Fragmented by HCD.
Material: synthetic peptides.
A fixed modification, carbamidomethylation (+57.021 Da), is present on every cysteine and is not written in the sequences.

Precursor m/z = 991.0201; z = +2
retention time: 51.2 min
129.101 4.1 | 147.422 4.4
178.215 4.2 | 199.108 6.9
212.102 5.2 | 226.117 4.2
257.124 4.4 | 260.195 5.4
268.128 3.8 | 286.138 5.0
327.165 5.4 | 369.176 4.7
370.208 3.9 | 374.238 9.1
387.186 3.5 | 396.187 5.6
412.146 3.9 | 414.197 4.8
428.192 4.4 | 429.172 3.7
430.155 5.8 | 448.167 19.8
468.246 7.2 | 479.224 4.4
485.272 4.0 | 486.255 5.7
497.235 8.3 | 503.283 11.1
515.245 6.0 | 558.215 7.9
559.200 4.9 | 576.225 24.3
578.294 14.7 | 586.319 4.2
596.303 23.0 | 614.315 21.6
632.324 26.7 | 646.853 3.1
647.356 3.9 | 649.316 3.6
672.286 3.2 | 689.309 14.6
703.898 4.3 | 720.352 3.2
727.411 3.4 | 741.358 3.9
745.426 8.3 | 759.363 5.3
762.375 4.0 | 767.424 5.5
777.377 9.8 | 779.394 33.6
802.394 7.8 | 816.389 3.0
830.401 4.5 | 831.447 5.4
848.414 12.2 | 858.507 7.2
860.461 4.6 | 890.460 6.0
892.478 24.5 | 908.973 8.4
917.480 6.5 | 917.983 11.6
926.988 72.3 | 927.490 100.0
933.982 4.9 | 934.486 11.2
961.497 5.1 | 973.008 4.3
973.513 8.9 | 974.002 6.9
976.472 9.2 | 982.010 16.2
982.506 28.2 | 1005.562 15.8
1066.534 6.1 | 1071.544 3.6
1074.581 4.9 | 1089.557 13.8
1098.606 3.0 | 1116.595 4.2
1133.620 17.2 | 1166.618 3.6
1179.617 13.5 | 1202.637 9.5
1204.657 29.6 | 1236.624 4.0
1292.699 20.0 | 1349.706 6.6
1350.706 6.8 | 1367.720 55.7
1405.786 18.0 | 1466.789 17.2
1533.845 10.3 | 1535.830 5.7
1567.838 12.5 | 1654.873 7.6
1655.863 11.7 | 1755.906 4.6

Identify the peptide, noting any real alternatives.
GAPTSTVYAQILFEENKL - 99%

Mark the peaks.
260.195: y2+
374.238: y3+
503.283: y4+
632.324: y5+
779.394: y6+
892.478: y7+
1005.562: y8+
1133.620: y9+
1204.657: y10+
1367.720: y11+
1466.789: y12+
1567.838: y13+
1654.873: y14+
1755.906: y15+
926.988: y16++
226.117: b3+
327.165: b4+
414.197: b5+
515.245: b6+
614.315: b7+
777.377: b8+
848.414: b9+
976.472: b10+
1089.557: b11+
1202.637: b12+
1349.706: b13+
485.272: y4-H2O+
486.255: y4-NH3+
1116.595: y9-NH3+
917.983: y16-H2O++
396.187: b5-H2O+
497.235: b6-H2O+
596.303: b7-H2O+
759.363: b8-H2O+
830.401: b9-H2O+
1071.544: b11-H2O+
586.319: a7+
982.010: precursor-H2O++
982.506: precursor-NH3++
199.108: int PT
268.128: int PTS-H2O
286.138: int PTS
387.186: int PTST
649.316: int PTSTVY
927.490: y16++ M+1
1350.706: b13+ M+1
1655.863: y14+ M+1

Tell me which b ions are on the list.
b3, b4, b5, b6, b7, b8, b9, b10, b11, b12 and b13.

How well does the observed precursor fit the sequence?
Theoretical m/z 991.0175; mass error +2.6 ppm.

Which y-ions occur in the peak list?
y2, y3, y4, y5, y6, y7, y8, y9, y10, y11, y12, y13, y14, y15 and y16.